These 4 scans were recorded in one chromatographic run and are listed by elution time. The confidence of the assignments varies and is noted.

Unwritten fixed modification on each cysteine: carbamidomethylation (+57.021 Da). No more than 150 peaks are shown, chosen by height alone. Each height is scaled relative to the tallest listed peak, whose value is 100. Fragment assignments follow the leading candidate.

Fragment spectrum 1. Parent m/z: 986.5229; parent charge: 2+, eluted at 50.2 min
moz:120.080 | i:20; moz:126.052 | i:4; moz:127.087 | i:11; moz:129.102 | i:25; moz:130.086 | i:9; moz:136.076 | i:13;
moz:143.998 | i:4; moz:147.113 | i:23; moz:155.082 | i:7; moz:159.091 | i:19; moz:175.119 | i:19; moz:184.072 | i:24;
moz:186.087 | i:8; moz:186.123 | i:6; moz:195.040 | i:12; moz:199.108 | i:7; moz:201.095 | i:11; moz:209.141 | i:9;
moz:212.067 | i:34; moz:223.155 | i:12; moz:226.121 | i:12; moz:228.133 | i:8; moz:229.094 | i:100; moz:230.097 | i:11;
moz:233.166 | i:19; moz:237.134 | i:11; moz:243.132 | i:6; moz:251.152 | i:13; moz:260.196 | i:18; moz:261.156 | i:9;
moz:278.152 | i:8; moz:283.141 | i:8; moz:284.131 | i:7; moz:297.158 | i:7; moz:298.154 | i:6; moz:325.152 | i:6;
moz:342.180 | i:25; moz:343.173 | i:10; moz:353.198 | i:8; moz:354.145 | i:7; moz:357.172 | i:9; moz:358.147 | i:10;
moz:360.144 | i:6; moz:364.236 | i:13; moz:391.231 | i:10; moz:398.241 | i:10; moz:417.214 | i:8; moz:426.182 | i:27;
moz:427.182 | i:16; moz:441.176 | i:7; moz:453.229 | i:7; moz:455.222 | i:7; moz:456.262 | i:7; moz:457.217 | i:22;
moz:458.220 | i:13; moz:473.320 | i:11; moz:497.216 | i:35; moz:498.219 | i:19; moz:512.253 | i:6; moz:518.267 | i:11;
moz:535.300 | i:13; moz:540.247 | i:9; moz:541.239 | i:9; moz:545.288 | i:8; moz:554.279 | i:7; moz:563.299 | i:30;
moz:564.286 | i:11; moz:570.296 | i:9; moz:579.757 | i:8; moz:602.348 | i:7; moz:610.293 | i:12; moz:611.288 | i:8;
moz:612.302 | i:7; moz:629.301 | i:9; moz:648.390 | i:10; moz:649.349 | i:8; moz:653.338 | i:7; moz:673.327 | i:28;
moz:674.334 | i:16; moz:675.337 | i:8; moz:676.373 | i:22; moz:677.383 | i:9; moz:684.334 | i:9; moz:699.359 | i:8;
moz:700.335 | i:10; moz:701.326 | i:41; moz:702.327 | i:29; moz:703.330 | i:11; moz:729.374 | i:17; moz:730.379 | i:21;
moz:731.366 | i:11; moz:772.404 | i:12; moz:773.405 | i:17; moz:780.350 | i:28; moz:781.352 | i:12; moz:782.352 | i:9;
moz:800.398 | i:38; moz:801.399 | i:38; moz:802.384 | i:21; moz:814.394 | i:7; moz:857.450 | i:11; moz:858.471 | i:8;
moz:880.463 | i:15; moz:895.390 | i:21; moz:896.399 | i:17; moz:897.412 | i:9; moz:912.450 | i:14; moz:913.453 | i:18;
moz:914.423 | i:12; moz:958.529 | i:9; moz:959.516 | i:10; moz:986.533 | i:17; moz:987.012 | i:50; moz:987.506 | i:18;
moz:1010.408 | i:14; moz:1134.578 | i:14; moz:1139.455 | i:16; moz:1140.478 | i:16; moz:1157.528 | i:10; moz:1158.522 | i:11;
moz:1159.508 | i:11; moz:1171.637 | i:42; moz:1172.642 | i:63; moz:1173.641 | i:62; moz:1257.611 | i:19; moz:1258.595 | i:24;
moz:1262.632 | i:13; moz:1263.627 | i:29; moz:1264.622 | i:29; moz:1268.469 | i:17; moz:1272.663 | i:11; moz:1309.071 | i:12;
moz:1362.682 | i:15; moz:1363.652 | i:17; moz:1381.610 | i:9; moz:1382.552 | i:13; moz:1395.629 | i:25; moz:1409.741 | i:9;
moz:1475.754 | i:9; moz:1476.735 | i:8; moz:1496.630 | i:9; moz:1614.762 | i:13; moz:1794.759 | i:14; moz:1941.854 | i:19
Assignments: 120.080 [imm. F], 129.102 [y1-H2O+], 130.086 [y1-NH3+], 147.113 [y1+], 233.166 [a2+], 260.196 [y2+], 261.156 [b2+], 417.214 [b4-H2O+], 602.348 [y5+], 673.327 [a6+], 674.334 [a6+ M+1], 675.337 [a6+ M+2], 701.326 [b6+], 702.327 [b6+ M+1], 703.330 [b6+ M+2], 800.398 [b7+], 801.399 [b7+ M+1], 1157.528 [b10+], 1158.522 [b10+ M+1], 1171.637 [y10+], 1172.642 [y10+ M+1], 1173.641 [y10+ M+2]
Proposed sequence: FISSEHVPMEVIENVIK picked at isotope +1 [0.80]
Neutral mass: 1971.031 Da (M+1 peak)

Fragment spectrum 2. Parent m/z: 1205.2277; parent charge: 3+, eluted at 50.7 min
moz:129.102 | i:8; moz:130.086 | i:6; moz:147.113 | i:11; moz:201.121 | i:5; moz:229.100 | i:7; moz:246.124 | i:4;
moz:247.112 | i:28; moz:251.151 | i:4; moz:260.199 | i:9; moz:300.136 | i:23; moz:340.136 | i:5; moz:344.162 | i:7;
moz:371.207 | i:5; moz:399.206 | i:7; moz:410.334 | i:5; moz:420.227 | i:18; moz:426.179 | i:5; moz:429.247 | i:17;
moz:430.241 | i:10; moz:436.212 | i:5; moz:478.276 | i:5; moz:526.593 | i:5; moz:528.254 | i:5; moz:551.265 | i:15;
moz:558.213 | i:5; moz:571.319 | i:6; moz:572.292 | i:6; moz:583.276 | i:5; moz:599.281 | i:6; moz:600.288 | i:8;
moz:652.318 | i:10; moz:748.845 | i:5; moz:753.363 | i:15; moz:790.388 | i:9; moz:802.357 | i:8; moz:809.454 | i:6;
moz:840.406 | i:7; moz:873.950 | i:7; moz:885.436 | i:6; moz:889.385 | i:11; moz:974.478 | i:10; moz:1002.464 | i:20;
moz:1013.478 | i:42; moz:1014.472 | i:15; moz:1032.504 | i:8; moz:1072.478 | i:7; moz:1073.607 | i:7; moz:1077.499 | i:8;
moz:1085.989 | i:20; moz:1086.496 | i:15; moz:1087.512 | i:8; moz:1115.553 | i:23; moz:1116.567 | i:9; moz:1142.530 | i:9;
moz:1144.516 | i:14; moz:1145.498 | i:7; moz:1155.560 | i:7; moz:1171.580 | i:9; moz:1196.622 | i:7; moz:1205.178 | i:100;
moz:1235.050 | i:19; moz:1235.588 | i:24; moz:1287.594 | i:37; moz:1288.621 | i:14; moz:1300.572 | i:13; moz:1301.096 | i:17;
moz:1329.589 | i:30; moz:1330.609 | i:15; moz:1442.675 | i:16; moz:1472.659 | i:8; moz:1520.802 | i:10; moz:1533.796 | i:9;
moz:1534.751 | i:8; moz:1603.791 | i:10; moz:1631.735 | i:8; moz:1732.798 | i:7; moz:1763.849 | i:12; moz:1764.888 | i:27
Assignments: 129.102 [y1-H2O+], 130.086 [y1-NH3+], 147.113 [y1+], 201.121 [internal SI], 229.100 [internal MP], 251.151 [internal HL], 260.199 [y2+], 420.227 [y3+], 551.265 [y4+], 652.318 [y5+], 753.363 [y6+], 790.388 [y13++], 802.357 [b6+], 889.385 [b7+], 1002.464 [b8+], 1013.478 [y8+], 1077.499 [b19-NH3++], 1085.989 [b19++], 1086.496 [b19++ M+1], 1115.553 [b9+], 1142.530 [b20++], 1144.516 [y9+], 1155.560 [b10-NH3+], 1235.050 [b22++], 1287.594 [b11+], 1300.572 [b23++], 1329.589 [y11+], 1442.675 [y12+], 1472.659 [b26-NH3++], 1631.735 [b15+], 1732.798 [b16+]
Proposed sequence: CREEVQSILGDGTSVTWDHLGQMPYTTMCIK picked at isotope +1 [0.99]
Elemental formula: C153H242N42O51S4 | Cleavages seen: 18 of 30 | Neutral mass: 3612.661 Da (M+1 peak)

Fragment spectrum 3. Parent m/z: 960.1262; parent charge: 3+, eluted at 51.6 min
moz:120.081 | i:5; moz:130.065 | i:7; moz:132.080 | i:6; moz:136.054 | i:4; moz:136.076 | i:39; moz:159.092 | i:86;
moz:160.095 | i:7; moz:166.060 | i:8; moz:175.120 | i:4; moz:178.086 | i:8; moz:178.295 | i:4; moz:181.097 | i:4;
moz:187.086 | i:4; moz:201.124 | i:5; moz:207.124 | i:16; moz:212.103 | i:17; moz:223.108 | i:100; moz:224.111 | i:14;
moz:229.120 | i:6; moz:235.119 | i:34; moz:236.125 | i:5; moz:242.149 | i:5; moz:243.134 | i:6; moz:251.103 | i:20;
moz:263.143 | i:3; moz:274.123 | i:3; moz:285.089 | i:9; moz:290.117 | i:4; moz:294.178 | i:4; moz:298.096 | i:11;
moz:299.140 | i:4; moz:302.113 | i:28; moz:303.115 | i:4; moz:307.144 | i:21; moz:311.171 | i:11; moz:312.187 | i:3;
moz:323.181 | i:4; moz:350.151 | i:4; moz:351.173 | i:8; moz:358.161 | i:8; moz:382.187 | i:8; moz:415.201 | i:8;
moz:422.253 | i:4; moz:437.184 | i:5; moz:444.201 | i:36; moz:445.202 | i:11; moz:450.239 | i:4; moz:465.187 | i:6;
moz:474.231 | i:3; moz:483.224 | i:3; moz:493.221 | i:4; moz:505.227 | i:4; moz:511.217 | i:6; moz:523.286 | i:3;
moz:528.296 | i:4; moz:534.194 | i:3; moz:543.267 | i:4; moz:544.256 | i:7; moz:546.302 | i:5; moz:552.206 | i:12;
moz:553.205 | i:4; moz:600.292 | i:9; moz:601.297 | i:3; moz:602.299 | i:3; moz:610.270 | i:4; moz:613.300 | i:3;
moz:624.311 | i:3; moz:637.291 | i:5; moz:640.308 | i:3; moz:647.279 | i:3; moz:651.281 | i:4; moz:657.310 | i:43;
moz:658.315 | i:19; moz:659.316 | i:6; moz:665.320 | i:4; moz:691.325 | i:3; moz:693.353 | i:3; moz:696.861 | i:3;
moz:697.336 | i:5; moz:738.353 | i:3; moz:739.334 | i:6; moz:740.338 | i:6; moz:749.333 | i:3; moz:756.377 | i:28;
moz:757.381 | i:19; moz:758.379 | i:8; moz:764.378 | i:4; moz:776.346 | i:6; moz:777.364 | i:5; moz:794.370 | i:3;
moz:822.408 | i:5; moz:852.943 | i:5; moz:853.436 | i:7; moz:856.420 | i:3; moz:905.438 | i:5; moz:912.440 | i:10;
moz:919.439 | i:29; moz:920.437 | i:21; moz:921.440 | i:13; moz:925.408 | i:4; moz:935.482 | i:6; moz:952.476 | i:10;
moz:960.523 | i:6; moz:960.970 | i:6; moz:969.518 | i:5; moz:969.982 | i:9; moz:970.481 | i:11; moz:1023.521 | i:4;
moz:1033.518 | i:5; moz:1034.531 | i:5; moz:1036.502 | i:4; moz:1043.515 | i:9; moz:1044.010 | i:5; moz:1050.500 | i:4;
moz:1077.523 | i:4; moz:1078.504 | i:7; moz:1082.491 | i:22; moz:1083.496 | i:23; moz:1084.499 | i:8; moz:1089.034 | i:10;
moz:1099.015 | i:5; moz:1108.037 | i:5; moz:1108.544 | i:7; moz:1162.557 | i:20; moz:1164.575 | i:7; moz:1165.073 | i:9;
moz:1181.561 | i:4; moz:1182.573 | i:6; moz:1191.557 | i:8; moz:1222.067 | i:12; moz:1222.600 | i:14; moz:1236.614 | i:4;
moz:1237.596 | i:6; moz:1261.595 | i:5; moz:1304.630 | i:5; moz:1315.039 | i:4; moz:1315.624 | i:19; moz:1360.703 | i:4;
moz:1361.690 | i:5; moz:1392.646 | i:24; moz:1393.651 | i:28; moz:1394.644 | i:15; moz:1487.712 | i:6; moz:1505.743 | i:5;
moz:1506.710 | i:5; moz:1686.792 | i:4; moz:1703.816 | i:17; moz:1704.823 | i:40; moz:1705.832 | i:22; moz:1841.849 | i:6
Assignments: 120.081 [imm. F], 136.076 [imm. Y], 159.092 [imm. W], 160.095 [imm. W M+1], 207.124 [internal PH-CO], 212.103 [internal PN], 223.108 [a2+], 224.111 [a2+ M+1], 235.119 [internal PH], 236.125 [internal PH M+1], 243.134 [internal LE], 251.103 [b2+], 290.117 [y2-NH3+], 298.096 [internal HC], 302.113 [internal WD], 303.115 [internal WD M+1], 307.144 [y2+], 311.171 [internal PNV], 351.173 [internal GGVH], 358.161 [internal DLE], 382.187 [internal FPH], 437.184 [b3+], 444.201 [y3+], 445.202 [y3+ M+1], 474.231 [internal PNVY], 483.224 [internal YYVG], 505.227 [internal DLEF], 523.286 [internal PTLPN], 534.194 [b4-H2O+], 543.267 [y4+], 546.302 [internal PHPTL], 552.206 [b4+], 553.205 [b4+ M+1], 600.292 [y5+], 601.297 [y5+ M+1], 637.291 [internal PNVYY], 647.279 [b5-H2O+], 657.310 [y6+], 658.315 [y6+ M+1], 659.316 [y6+ M+2], 756.377 [y7+], 757.381 [y7+ M+1], 758.379 [y7+ M+2], 912.440 [y16-NH3++], 919.439 [y8+], 920.437 [y8+ M+1], 921.440 [y8+ M+2], 1082.491 [y9+], 1083.496 [y9+ M+1], 1084.499 [y9+ M+2], 1099.015 [y19-NH3++], 1181.561 [y10+], 1392.646 [y12+], 1393.651 [y12+ M+1], 1394.644 [y12+ M+2], 1505.743 [y13+], 1686.792 [y15-NH3+], 1703.816 [y15+]
Proposed sequence: SYWDLEFPHPTLPNVYYVGGVHCK [0.99]
Elemental formula: C136H188N32O36S | Mass error: -0.6 ppm | Cleavages seen: 15 of 23 | Neutral mass: 2877.357 Da

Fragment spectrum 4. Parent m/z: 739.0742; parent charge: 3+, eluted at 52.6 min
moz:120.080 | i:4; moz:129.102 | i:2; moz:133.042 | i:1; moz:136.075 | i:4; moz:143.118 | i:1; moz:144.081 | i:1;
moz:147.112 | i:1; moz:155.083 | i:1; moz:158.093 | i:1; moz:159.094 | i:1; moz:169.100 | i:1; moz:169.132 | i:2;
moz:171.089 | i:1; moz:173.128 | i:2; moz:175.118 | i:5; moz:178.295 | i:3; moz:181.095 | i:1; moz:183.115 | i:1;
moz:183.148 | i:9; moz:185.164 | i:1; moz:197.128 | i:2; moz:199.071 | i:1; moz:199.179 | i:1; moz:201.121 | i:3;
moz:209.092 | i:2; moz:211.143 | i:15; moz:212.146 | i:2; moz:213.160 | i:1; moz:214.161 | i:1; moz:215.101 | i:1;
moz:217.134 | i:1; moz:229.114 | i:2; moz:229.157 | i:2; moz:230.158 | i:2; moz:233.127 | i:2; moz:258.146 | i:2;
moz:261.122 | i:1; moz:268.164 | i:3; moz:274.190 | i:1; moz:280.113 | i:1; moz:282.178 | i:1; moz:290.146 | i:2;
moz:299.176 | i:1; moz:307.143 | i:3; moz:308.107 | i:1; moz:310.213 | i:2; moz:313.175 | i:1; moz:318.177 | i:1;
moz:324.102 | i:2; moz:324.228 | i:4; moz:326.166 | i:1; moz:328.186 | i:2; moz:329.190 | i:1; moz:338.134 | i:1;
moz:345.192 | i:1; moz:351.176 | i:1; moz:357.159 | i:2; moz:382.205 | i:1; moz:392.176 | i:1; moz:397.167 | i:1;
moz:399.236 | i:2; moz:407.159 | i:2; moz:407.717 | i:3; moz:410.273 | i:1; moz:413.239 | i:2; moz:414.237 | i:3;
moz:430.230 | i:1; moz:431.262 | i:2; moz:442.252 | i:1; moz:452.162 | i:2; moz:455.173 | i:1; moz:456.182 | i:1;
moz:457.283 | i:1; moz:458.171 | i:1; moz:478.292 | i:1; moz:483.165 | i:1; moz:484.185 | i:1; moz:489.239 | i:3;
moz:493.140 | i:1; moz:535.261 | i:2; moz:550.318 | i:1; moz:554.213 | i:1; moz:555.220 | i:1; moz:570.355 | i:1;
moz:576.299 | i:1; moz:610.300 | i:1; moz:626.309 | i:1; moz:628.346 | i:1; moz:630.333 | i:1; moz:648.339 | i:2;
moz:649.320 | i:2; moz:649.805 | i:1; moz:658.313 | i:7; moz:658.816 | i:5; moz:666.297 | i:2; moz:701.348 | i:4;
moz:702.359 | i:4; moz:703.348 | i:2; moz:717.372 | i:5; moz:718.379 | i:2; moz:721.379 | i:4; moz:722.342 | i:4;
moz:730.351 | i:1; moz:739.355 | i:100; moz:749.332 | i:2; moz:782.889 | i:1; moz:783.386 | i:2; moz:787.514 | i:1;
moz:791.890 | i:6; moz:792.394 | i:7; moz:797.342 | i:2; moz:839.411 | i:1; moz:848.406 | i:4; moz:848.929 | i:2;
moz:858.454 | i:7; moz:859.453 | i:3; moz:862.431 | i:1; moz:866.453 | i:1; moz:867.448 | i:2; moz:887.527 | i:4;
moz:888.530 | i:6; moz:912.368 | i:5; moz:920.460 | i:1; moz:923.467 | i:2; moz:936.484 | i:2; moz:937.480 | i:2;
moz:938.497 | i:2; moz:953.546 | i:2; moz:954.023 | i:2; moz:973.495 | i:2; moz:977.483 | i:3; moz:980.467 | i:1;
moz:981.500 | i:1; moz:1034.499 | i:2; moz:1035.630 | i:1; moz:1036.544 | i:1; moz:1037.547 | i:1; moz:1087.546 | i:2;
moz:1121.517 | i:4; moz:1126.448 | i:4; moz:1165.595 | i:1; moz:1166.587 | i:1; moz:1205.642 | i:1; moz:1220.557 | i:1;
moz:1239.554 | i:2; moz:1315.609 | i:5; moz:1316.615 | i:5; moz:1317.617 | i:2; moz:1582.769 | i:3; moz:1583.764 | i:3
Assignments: 136.075 [imm. Y], 158.093 [y1-NH3+], 175.118 [y1+], 183.148 [a2+], 211.143 [b2+], 212.146 [b2+ M+1], 268.164 [internal LPG], 274.190 [y2+], 310.213 [b3+], 324.228 [internal PIL], 458.171 [internal PMNN[Deamidated]], 610.300 [internal PGLPMN], 649.805 [y11-NH3++], 658.313 [y11++], 658.816 [y11++ M+1], 783.386 [y14-NH3++], 787.514 [b8+], 791.890 [y14++], 792.394 [y14++ M+1], 858.454 [y7+], 859.453 [y7+ M+1], 973.495 [y8+], 1315.609 [y11+], 1316.615 [y11+ M+1], 1317.617 [y11+ M+2], 1582.769 [y14+], 1583.764 [y14+ M+1]
Proposed sequence: IPVPILPGLPMNN[Deamidated]HGNYIVR [0.80]; alternatively IPVPILPGLPMN[Deamidated]NHGNYIVR [0.05]
Neutral mass: 2214.201 Da

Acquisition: The biological material was derived from Mus musculus. Recorded for this sample: material: liver; extract: carbamyl-lysine peptide immunoenrichment. Digestion enzyme: trypsin. Instrument and fragmentation method: Orbitrap Fusion Lumos, HCD.